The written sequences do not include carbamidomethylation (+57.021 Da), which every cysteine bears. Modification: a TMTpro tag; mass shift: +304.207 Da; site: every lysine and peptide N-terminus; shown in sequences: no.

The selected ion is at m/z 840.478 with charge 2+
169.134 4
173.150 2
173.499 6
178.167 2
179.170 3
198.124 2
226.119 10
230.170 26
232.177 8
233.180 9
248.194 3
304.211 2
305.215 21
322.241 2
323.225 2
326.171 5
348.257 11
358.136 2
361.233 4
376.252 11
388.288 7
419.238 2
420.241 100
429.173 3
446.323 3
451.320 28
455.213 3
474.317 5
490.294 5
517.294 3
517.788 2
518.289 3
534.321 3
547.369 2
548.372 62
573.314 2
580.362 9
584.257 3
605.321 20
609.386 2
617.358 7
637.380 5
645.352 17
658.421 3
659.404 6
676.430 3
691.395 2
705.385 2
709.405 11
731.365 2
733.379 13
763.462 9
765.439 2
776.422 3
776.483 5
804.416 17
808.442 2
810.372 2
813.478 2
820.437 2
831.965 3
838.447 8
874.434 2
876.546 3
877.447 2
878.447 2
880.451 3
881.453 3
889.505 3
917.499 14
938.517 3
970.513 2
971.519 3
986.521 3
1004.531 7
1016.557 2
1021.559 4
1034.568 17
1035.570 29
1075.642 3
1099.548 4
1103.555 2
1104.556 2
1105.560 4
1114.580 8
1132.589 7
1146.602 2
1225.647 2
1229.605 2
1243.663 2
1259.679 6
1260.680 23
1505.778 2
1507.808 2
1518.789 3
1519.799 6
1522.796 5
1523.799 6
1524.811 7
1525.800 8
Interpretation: ANDQALSQPK - very high
Modifications: only the fixed ones | Elemental formula: C60[13C]14H124N16[15N]4O23 | Monoisotopic mass: 1678.9499 Da | Backbone bonds with an ion: 9 of 9 | Neutral mass: 1678.941 Da
Ions assigned:
y1: 451.320
y2: 548.372
y3: 676.430
y4: 763.462
y5: 876.546
y7: 1075.642
b1: 376.252
b2: 490.294
b3: 605.321
b4: 733.379
b5: 804.416
b6: 917.499
b7: 1004.531
b8: 1132.589
y3-H2O: 658.421
y3-NH3: 659.404
b7-H2O: 986.521
b8-H2O: 1114.580
a1: 348.257
a4: 705.385
a5: 776.422
a6: 889.505
precursor-NH3^2+: 831.965
NDQ internal: 358.136
NDQA internal: 429.173
cleaved tag: 305.215

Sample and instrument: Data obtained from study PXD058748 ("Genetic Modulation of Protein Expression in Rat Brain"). Biological source: Rattus norvegicus. The sample: material: whole brain. Proteolysis was carried out with trypsin. Spectra from Orbitrap Fusion, fragmentation method HCD.